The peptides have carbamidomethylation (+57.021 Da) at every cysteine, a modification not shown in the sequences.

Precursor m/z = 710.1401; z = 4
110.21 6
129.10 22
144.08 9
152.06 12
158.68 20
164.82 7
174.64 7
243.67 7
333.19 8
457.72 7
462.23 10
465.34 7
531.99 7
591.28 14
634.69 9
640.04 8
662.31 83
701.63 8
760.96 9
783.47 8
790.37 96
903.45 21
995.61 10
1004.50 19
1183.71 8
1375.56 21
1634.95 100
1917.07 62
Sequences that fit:
  KVTVQQVLVKGEPIDAQTLQAEESAR, 90%
Modified residues: none
Elemental formula: C122H209N35O42
Monoisotopic mass: 2836.5294 Da
Explained intensity: 71%
Backbone bonds with an ion: 10 of 25
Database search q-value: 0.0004
Protein: Adenine deaminase (ade, P31441)
Location: 351-376
Species: Escherichia coli
Neutral mass: 2836.531 Da
Order not shown by the fragments: K1-V7, L8-V9, K10-D15, A16-Q17, S24-R26
Annotation:
110.21 6 unassigned
129.10 22 unassigned
144.08 9 unassigned
152.06 12 unassigned
158.68 20 unassigned
164.82 7 unassigned
174.64 7 unassigned
243.67 7 unassigned
333.19 8 y3
457.72 7 unassigned
462.23 10 y4
465.34 7 unassigned
531.99 7 unassigned
591.28 14 y5
634.69 9 unassigned
640.04 8 unassigned
662.31 83 y6
701.63 8 unassigned
760.96 9 unassigned
783.47 8 b7
790.37 96 y7
903.45 21 y8
995.61 10 b9
1004.50 19 y9
1183.71 8 unassigned
1375.56 21 unassigned
1634.95 100 b15
1917.07 62 b18-H2O

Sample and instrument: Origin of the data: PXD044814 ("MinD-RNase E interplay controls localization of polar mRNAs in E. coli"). Organism: Escherichia coli. Sample conditions: strain: chi1488 (minicell-producing); material: minicells (cell poles); extract: anti-GFP pull-down of MS2-GFP-bound RNA, on-bead tryptic digest. Proteins were digested with trypsin. Spectrometer: Q Exactive Plus. Charge deconvolution was applied to those fragments whose charge was readable.